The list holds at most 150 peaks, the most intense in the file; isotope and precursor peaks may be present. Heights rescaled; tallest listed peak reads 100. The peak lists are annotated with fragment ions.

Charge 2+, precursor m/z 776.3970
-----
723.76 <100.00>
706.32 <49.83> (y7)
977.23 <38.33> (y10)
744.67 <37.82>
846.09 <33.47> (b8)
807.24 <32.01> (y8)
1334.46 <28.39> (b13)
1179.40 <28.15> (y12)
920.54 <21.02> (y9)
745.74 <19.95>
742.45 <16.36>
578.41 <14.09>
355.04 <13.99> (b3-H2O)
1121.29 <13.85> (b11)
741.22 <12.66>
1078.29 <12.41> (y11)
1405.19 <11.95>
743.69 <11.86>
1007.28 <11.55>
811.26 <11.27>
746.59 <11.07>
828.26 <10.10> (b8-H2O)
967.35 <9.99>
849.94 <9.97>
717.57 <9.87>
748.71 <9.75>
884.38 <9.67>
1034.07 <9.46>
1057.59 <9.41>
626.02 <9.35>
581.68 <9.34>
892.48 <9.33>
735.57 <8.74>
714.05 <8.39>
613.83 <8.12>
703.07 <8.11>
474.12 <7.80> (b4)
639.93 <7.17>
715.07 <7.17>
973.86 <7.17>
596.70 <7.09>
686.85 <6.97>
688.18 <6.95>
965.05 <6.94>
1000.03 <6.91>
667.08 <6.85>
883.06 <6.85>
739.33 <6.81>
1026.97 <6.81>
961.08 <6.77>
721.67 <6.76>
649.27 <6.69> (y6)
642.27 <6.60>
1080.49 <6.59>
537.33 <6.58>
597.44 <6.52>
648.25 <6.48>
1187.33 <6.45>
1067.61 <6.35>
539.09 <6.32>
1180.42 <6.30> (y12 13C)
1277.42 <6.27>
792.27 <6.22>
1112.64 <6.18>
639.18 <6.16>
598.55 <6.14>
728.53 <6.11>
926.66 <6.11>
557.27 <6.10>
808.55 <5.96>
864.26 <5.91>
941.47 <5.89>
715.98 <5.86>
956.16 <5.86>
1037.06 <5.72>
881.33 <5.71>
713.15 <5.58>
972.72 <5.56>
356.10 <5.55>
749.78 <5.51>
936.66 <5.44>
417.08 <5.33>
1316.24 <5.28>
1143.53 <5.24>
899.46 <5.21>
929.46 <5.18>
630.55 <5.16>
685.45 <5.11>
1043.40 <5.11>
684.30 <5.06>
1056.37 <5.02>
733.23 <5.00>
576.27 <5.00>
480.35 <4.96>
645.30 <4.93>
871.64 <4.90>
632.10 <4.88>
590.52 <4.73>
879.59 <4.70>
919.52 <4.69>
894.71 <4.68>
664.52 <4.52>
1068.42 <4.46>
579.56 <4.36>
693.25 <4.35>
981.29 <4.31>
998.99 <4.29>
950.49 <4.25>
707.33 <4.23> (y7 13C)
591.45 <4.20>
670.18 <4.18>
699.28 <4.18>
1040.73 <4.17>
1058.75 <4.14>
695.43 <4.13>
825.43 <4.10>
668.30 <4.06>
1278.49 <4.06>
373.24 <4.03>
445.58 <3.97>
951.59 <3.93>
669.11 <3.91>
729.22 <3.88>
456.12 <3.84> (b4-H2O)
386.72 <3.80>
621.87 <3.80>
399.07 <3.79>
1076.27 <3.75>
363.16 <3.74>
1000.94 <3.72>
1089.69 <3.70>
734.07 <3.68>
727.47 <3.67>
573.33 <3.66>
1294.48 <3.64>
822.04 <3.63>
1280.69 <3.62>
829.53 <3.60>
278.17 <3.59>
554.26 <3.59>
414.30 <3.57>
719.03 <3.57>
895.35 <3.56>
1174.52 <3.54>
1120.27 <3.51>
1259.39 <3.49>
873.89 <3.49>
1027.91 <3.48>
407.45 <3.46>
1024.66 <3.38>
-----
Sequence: (+57.02)-DTVTTGLTGAM(+15.99)NVAK, probability 0.30 / D(+57.02)TVTTGLTGAM(+15.99)NVAK, probability 0.05
Too few site-determining ions to place the modification firmly.

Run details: Sample from Mus musculus. The study maps proteins that bind the cardiac ryanodine receptor RyR2 in mouse ventricles and asks how phosphorylation at serine 2814 changes these interactions. Wild-type ventricular lysates were pulled down with anti-RyR2 antibody, IgG isotype control or beads only. Parallel anti-RyR2 pull-downs were done from wild-type, S2814A (non-phosphorylatable) and S2814D (phosphomimetic) knock-in mice. Protease used: trypsin. Spectra from LTQ Orbitrap Discovery, fragmentation method CID. Fragments were measured at unit resolution, so match them within 0.5 m/z.